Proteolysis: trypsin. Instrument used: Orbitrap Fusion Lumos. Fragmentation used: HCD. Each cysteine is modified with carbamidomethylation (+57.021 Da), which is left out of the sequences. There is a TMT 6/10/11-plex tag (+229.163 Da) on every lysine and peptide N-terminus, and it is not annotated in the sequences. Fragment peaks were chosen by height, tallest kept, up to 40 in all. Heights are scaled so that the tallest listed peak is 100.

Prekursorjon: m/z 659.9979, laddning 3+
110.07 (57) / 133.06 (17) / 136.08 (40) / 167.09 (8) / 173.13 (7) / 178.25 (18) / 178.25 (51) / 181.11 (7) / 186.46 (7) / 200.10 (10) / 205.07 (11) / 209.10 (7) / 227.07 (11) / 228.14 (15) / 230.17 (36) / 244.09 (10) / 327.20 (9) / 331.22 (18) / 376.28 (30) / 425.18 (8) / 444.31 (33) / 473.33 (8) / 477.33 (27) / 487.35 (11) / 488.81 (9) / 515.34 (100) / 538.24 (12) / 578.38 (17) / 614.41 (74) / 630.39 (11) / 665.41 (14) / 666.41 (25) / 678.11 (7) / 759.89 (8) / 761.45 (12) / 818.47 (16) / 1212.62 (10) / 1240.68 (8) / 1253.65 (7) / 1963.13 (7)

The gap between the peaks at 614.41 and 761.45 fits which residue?
Gap: 147.04 | Match: methionine (M) with oxidation | Residue mass: 147.04

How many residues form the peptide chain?
17 residues long.

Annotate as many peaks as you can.
133.06 y1 +N, 331.22 b1 +T, 444.31 b2 +I, 515.34 b3 +A, 614.41 b4 +V, 761.45 b5 +M[Oxidation], 818.47 b6 +G, 1253.65 b10, 759.89 b13++ +GHA, 244.09 y2-NH3, 487.35 a3, 181.11 int(HA-CO), 200.10 int(AQ), 205.07 int(M[Oxidation]G), 209.10 int(HA), 110.07 immonium H, 136.08 immonium Y, 230.17 cleaved tag

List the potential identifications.
TIAVM[Oxidation]GYGSQGHAQAQN
Estimated confidence: 0.99
Other possibilities: none close

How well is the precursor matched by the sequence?
The m/z calculates to 659.9932, so the error is +7.1 ppm.

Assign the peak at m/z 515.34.
Peak at m/z 515.34, assigned b3: the first 3 residues (TIA), charge 1+.

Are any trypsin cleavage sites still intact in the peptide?
Zero.

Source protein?
Ketol-acid reductoisomerase (NADP(+)) (ilvC, B8FU98), residues 19 to 35.